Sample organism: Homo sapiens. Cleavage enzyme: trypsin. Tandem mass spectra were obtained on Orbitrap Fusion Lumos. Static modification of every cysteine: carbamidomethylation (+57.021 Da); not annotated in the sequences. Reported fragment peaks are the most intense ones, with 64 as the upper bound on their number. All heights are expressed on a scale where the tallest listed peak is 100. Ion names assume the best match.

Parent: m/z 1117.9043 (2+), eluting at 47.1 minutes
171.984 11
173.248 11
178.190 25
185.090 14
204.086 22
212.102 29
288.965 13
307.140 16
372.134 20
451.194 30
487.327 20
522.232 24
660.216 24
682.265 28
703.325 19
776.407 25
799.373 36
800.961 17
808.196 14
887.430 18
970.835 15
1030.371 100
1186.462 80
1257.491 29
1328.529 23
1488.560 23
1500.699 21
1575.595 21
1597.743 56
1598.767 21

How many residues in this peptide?
20 residues.

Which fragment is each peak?
307.140 y2, 451.194 y4, 522.232 y5, 682.265 y6, 1030.371 y9, 1186.462 y11, 1257.491 y12, 1328.529 y13, 1488.560 y14, 1575.595 y15, 660.216 b5, 212.102 int(PN), 372.134 int(PNC)

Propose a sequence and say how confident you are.
[Acetyl]-MDPNCSCAAGVSCTCAGSCK
Posterior probability: 99%

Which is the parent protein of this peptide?
Metallothionein-1F (MT1F, P04733), residues 1 to 20.

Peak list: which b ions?
b5.

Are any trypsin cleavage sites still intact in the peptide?
Missed cleavages: none.

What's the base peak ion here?
m/z 1030.371 is assigned as y9, that is, the last 9 residues (SCTCAGSCK), charge 1+.